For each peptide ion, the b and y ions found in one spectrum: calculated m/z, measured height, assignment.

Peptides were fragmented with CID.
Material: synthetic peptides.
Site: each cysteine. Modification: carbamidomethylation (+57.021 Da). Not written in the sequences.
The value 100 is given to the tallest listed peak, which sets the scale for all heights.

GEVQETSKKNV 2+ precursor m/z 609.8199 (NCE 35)
187.0713 = 26 [b2],
232.1292 = 7 [y2],
286.1397 = 21 [b3],
360.2242 = 23 [y3],
467.2536 = 63 [y8++],
488.3191 = 12 [y4],
516.7878 = 100 [y9++],
543.2409 = 21 [b5],
551.2804 = 63 [b10++],
575.3511 = 21 [y5],
644.2886 = 16 [b6],
676.3988 = 40 [y6],
805.4414 = 37 [y7],
933.5000 = 11 [y8],
987.5106 = 70 [b9],
1032.5684 = 12 [y9]

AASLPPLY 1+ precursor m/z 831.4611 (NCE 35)
392.2180 = 4 [y3],
440.2504 = 1 [b5],
489.2708 = 100 [y4],
602.3548 = 5 [y5],
650.3872 = 12 [b7],
689.3868 = 1 [y6]

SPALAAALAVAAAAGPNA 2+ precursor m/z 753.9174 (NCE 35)
301.1506 = 20 [y3],
358.1721 = 38 [y4],
429.2092 = 25 [y5],
440.2504 = 9 [b5],
500.2463 = 43 [y6],
511.2875 = 11 [b6],
571.2834 = 88 [y7],
582.3246 = 22 [b7],
695.4086 = 8 [b8],
741.3890 = 51 [y9],
766.4457 = 56 [b9],
865.5142 = 3 [b10],
925.5101 = 23 [y11],
936.5513 = 100 [b11],
996.5472 = 15 [y12],
1007.5884 = 63 [b12],
1067.5844 = 15 [y13],
1078.6255 = 46 [b13],
1149.6626 = 66 [b14],
1206.6841 = 27 [b15]

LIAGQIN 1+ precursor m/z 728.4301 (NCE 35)
227.1754 = 2 [b2],
246.1448 = 4 [y2],
298.2125 = 2 [b3],
355.2340 = 3 [b4],
374.2034 = 2 [y3],
431.2249 = 9 [y4],
483.2926 = 52 [b5],
502.2620 = 49 [y5],
596.3766 = 100 [b6],
615.3461 = 3 [y6]